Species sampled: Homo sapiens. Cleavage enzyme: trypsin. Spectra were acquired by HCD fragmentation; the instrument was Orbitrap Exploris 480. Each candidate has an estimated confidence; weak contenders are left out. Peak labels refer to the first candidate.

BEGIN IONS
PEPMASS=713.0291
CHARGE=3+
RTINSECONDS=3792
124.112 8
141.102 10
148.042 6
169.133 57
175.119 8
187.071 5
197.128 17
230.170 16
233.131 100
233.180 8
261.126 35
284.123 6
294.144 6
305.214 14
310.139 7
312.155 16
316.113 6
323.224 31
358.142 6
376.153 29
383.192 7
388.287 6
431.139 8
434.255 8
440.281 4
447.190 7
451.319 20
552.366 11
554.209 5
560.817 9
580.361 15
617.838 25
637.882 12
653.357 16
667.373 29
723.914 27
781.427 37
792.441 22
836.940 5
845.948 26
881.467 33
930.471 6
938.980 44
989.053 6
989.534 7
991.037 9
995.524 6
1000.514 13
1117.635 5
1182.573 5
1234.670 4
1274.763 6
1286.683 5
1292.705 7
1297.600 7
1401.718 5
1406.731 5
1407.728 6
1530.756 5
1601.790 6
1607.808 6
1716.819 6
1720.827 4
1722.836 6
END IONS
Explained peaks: [(451.32, "y1"), (580.36, "y2"), (792.44, "y4"), (560.82, "y7++"), (1234.67, "y8"), (617.84, "y8++"), (667.37, "y9++"), (723.91, "y10++"), (781.43, "y11++"), (845.95, "y12++"), (881.47, "y13++"), (938.98, "y14++"), (995.52, "y15++"), (261.13, "b2"), (376.15, "b3"), (447.19, "b4"), (836.94, "y12-H2O++"), (930.47, "y14-NH3++"), (197.13, "b2-CH4SO"), (312.16, "b3-CH4SO"), (358.14, "b3-H2O"), (383.19, "b4-CH4SO"), (233.13, "a2"), (187.07, "int. DA"), (316.11, "int. DAE"), (431.14, "int. DAED"), (305.21, "tag ion")]
Candidate: M[Oxidation]LDAEDIVNTARPDEK[TMTpro] [secure]
Chemical formula: C83[13C]7H150N22[15N]2O33S | Calculated mass: 2136.0693 Da | Share of listed intensity explained: 62% | Bond coverage: 12 of 15 | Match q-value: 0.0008 | Taxon: Homo sapiens | Precursor neutral mass: 2136.065 Da